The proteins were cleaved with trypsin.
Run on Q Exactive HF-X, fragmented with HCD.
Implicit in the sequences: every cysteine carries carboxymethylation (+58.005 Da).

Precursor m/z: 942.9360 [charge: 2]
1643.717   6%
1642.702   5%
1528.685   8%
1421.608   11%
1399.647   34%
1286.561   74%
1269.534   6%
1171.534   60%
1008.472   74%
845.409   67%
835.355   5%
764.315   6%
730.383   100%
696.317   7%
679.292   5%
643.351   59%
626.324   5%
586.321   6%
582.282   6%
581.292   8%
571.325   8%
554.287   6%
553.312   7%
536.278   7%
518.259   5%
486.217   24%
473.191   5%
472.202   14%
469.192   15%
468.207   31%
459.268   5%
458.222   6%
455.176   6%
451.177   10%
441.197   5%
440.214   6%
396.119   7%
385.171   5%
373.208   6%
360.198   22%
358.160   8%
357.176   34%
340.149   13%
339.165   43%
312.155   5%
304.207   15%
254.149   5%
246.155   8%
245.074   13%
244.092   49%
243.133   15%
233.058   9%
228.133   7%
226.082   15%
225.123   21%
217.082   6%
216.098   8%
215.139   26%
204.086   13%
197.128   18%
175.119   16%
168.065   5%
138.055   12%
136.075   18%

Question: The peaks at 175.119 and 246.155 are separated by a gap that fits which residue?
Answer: They sit 71.036 apart, and that matches alanine (A) (residue mass 71.037).

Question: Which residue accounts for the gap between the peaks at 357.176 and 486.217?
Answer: The difference is 129.041, which corresponds to glutamate (E), residue mass 129.043.

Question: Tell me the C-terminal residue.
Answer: R = arginine.

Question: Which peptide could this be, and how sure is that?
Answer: ELNELDYYDSPSVNAR
Assignment confidence: 99%

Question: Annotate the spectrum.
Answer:
  136.075 imm. Y
  175.119 y1
  215.139 a2
  216.098 int. NE-CO
  225.123 b2-H2O
  226.082 int. NE-H2O
  228.133 int. LN
  243.133 b2
  244.092 int. NE
  246.155 y2
  339.165 b3-H2O
  340.149 b3-NH3
  357.176 b3
  358.160 int. ELD
  360.198 y3
  458.222 a4
  459.268 y4
  468.207 b4-H2O
  469.192 b4-NH3
  472.202 int. NELD
  486.217 b4
  581.292 b5-H2O
  626.324 y6-NH3
  643.351 y6
  696.317 b6-H2O
  730.383 y7
  845.409 y8
  1008.472 y9
  1171.534 y10
  1269.534 y11-NH3
  1286.561 y11
  1399.647 y12
  1528.685 y13

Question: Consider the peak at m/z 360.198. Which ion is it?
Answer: The ion y3 accounts for m/z 360.198: the last 3 residues (NAR), charge 1+.

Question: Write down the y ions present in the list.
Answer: y1, y2, y3, y4, y6, y7, y8, y9, y10, y11, y12 and y13.